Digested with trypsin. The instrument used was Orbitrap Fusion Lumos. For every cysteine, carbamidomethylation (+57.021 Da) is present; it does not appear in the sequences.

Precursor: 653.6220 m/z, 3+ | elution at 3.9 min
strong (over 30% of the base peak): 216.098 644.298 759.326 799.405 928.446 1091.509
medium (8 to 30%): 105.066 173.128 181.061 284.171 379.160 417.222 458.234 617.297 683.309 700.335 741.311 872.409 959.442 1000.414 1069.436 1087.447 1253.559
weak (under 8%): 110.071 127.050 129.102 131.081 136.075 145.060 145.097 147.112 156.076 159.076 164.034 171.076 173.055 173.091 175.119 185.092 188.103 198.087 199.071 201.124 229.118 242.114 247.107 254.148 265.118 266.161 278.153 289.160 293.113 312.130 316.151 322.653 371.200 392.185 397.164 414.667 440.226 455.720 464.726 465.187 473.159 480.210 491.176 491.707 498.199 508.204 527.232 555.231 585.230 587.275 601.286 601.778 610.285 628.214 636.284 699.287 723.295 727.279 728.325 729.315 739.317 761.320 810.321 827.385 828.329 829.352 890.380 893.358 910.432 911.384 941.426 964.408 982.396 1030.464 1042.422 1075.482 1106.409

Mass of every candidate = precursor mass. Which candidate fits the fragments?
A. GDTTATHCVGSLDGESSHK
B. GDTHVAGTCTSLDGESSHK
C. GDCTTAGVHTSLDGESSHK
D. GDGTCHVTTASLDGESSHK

(D)

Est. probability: 99%
Peak annotations: 759.326 [y7], 644.298 [y6], 1069.436 [b11-H2O], 959.442 [y9], 872.409 [y8], 458.234 [y4], 741.311 [y7-H2O], 284.171 [y2], 1087.447 [b11], 1000.414 [b10], 727.279 [b7], 110.071 [imm(H)], 810.321 [b8-H2O], 628.214 [b6], 982.396 [b10-H2O], 173.055 [b2], 266.161 [y2-H2O], 828.329 [b8], 587.275 [y5], 371.200 [y3], 145.060 [a2], 322.653 [y6(2+)], 129.102 [y1-H2O], 699.287 [a7], 941.426 [y9-H2O], 312.130 [int. SSH], 316.151 [int. SLD], 147.112 [y1], 397.164 [int. CHV], 491.707 [b10-H2O(2+)], 440.226 [y4-H2O], 465.187 [b9(2+)], 414.667 [b8(2+)]